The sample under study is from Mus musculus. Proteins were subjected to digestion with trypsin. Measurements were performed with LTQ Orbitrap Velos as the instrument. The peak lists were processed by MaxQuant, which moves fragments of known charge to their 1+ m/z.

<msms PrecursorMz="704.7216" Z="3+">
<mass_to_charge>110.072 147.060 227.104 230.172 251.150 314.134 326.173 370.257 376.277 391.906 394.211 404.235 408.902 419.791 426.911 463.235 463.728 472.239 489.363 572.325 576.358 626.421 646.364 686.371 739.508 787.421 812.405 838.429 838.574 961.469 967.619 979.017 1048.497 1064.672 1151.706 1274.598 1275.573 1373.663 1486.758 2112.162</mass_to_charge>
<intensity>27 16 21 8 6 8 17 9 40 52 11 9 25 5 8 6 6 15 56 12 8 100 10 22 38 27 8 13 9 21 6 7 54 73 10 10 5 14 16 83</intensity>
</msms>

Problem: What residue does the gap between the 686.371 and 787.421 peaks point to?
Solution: Taking the difference yields 101.050, in agreement with threonine (T), residue mass 101.048.

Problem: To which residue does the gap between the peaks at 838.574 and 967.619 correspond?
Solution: Measured gap 129.045 versus residue mass 129.043: a match to glutamate (E).

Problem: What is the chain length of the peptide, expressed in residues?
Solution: Peptide length = 15 residues.

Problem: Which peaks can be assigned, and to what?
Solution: y1 +K(tmt) (376.277); y2 +L (489.363); y3 +H (626.421); y4 +I (739.508); y4²⁺ (370.257); y5 +V (838.574); y5²⁺ (419.791); y6 +E (967.619); y7 +P (1064.672); y8 +S (1151.706); y8²⁺ (576.358); b2 +(tmt)-SS (404.235); b4 +PA (572.325); b5 +N (686.371); b6 +T (787.421); b7 +C(pam) (961.469); b8 +S (1048.497); b10 +PE (1274.598); b11 +V (1373.663); b12 +I (1486.758); b13²⁺ +H (812.405); prec (2112.162); internal PE (227.104); internal IH (251.150); internal SPE (314.134); internal PEV (326.173); imm. H (110.072); cleaved tag (230.172)

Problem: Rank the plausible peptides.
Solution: (tmt)-SSPANTC(pam)SPEVIHLK(tmt), probability 99%